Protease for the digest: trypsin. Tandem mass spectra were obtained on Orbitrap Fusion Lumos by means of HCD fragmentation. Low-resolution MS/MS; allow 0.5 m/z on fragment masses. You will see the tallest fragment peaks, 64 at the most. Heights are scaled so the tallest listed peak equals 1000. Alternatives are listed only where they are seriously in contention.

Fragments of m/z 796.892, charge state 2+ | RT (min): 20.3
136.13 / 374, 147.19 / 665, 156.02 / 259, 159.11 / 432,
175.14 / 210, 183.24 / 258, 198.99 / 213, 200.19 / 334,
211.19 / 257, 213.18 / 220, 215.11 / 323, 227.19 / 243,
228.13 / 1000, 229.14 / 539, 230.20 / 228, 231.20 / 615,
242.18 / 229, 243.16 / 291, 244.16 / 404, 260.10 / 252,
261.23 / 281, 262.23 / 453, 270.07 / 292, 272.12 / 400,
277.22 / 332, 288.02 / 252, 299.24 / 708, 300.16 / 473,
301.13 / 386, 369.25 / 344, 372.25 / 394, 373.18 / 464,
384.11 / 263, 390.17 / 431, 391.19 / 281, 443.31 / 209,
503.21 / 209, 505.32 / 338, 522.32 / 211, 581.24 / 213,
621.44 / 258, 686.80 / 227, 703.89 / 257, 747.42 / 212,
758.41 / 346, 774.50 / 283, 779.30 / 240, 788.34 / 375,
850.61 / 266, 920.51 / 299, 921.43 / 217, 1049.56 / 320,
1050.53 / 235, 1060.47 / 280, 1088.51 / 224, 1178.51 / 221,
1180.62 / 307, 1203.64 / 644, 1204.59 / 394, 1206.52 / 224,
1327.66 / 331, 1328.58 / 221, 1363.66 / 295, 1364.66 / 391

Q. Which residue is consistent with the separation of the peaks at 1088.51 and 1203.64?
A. The distance between the peaks is 115.13, which fits the residue mass of aspartate (D), 115.03.

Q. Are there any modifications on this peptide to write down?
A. No.

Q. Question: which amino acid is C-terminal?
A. Lysine, symbol K.

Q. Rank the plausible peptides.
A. WTVYREPGVDQDK [99%]

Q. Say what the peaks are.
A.
136.13,immonium Y
147.19,y1
260.10,a2
262.23,y2
270.07,b2-H2O
369.25,b3-H2O
390.17,y3
505.32,y4
522.32,a4 or y9++
703.89,y12++
758.41,y7
788.34,precursor-H2O++
1088.51,b9
1203.64,b10
1204.59,b10 isotope
1206.52,y10

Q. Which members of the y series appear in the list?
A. y1, y2, y3, y4, y7, y10 and y12.